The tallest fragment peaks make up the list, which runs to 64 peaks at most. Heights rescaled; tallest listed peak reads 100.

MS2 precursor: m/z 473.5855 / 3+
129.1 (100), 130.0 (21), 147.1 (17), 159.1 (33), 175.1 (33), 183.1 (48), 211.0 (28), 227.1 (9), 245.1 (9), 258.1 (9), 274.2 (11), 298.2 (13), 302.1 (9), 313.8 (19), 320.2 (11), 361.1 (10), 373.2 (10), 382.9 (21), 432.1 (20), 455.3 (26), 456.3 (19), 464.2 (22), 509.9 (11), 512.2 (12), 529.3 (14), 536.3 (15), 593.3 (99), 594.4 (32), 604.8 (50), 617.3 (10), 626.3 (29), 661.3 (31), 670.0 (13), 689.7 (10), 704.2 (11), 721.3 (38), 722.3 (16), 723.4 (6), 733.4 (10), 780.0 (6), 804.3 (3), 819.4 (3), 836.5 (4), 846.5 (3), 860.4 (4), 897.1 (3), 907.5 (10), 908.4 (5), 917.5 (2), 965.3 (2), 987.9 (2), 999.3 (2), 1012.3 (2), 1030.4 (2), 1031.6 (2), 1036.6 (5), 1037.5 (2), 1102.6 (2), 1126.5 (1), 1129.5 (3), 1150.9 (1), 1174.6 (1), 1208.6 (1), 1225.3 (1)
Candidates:
- PLGDEWKGYVVR (99%)
Modified residues: none
Theoretical neutral mass: 1417.7354 Da
Explained intensity: 51%
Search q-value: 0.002
Measured neutral mass: 1417.735 Da
Cleavage: one end was not made by the enzyme
Explained peaks: 593.3: y5, 604.8: y10^2, 183.1: a2, 721.3: y6, 175.1: y1, 159.1: Imm-W, 594.4: y5+i, 661.3: y11^2, 211.0: b2, 722.3: y6+i, 536.3: y4, 512.2: b5, 509.9: y8-H2O^2, 274.2: y2, 907.5: y7, 373.2: y3, 361.1: y6^2, 1036.6: y8, 908.4: y7+i, 1037.5: y8+i, 1208.6: y10

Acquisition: Sample origin: Xenopus laevis. Experimental condition: material: egg extract; extract: biotinylated H3.3 N-terminal tail peptide pull-down, streptavidin beads. enzyme=trypsin. Fragmentation: HCD; instrument: Orbitrap Fusion. Fragment m/z values are accurate only to about 0.5.